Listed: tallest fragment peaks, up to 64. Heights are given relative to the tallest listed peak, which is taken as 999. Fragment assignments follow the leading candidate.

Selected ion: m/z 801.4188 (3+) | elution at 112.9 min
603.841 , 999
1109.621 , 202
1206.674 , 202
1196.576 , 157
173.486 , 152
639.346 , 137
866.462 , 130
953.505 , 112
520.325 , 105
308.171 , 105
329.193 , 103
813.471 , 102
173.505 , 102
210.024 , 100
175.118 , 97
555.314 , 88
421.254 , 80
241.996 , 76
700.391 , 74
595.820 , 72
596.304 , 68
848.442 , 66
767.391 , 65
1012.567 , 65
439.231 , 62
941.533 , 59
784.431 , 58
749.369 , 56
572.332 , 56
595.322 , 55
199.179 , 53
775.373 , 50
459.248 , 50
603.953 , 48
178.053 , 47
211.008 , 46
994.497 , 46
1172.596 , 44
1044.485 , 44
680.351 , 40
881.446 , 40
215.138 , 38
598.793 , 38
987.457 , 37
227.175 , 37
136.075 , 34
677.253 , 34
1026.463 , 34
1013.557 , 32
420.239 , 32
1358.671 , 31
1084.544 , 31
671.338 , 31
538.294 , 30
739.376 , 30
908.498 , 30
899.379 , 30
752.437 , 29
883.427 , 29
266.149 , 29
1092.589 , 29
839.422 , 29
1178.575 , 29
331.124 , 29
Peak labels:
ion	m/z
y1	175.118
int. PPA	266.149
b3	308.171
int. QSD	331.124
b4	421.254
y3	459.248
b5	520.325
y9++	555.314
y4	572.332
y10-NH3++	595.322
y10-NH3++ iso1	595.820
b11++	598.793
y10++	603.841
b6	680.351
y5	700.391
b7-H2O	749.369
b7	767.391
y6	813.471
b8-H2O	848.442
b8	866.462
y7	941.533
y8	1012.567
y9-NH3	1092.589
y9	1109.621
b11-H2O	1178.575
b11	1196.576
y10	1206.674
Ranking:
- LGHLVC(+57.02)SVQSDPPAQLQLFHR [confident]
Mass error: +0.9 ppm; Matched intensity: 61%; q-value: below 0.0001; From protein: Sialoadhesin (Siglec1, Q62230); Organism: Mus musculus
Further peaks fit a co-eluting peptide: LIEAEDNMNC(+57.02)QMSNITVTYR/3 at m/z 801.37, with b2 227.175, y3 439.231, y5 639.346, y8 953.505, y9 1084.544

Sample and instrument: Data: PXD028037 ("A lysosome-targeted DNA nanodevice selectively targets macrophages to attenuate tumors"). Sample: Mus musculus. The proteins underwent trypsin digestion. These are HCD spectra acquired on Orbitrap Fusion Lumos.